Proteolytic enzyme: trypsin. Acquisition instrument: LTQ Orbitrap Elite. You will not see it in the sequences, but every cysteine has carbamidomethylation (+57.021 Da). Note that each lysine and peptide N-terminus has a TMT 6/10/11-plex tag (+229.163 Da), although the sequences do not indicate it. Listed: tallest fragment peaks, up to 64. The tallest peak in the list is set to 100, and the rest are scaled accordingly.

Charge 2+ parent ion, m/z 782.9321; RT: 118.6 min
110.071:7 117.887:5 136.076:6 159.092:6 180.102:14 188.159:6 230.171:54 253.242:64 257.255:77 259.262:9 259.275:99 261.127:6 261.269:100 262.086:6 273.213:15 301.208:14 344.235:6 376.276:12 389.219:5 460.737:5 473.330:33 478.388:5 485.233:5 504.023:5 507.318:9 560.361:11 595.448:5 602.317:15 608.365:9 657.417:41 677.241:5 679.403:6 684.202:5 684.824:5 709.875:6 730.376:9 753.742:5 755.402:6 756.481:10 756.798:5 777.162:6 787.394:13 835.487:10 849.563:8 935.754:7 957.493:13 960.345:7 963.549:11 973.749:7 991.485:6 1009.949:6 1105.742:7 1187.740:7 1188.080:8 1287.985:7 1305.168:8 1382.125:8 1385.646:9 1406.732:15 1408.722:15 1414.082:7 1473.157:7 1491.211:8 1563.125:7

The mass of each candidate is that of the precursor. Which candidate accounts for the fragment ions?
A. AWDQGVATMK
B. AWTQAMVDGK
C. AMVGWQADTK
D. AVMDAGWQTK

Result: A, AWDQGVATMK. The matched b and y ions number 11 for A, 2 for B, 2 for C and 2 for D.

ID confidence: high, 99%
Interpreted peaks:
m/z 159.092: imm W
m/z 230.171: intact tag
m/z 273.213: a1
m/z 301.208: b1
m/z 376.276: y1
m/z 507.318: y2
m/z 602.317: b3
m/z 608.365: y3
m/z 679.403: y4
m/z 730.376: b4
m/z 787.394: b5
m/z 835.487: y6
m/z 957.493: b7
m/z 963.549: y7